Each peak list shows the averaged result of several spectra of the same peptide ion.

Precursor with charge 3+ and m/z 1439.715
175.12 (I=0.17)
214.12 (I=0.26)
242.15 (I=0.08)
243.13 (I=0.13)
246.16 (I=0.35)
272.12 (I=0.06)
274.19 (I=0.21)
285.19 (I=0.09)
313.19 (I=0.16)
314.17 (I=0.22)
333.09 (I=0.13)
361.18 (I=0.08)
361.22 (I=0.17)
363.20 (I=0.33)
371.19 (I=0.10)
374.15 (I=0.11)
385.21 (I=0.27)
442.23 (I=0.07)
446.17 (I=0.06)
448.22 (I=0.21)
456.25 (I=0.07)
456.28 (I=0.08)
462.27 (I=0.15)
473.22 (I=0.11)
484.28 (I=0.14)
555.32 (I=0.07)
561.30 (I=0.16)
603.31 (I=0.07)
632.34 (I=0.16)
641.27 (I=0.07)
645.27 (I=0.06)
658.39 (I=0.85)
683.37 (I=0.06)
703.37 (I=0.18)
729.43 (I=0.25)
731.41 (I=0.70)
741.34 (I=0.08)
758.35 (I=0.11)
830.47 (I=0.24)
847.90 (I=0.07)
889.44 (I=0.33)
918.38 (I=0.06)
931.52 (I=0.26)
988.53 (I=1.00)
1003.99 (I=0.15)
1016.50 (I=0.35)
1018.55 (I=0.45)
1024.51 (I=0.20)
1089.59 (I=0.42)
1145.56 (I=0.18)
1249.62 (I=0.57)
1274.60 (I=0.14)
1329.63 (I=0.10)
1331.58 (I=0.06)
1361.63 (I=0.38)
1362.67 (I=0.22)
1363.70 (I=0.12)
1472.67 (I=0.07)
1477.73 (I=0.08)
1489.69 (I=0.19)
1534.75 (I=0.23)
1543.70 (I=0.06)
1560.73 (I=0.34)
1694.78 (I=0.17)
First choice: RM(+15.99)IQRLTAEVENAKC(+57.02)QNSKLEAAVAQSEQQGEAALSDAR, highly likely
Modifications: oxidation on M2 and carbamidomethylation on C15
Calculated mass: 4316.1237 Da
Order not shown by the fragments: R1-V24, G31-E32
Marked peaks: {"1361.63": "y13", "246.16": "y2", "1560.73": "y15", "889.44": "y9", "385.21": "LEAA internal", "314.17": "LEA internal", "448.22": "y4", "1489.69": "y14", "703.37": "y7", "1145.56": "y11", "175.12": "y1", "561.30": "y5", "313.19": "AAVA internal", "632.34": "y6", "1274.60": "y12", "371.19": "EAAV internal", "361.18": "y3", "242.15": "AAV internal", "1472.67": "y14-NH3", "1543.70": "y15-NH3", "683.37": "b5-H2O", "272.12": "EAA internal"}

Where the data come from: Species: Homo sapiens. Method used for fragmentation: HCD.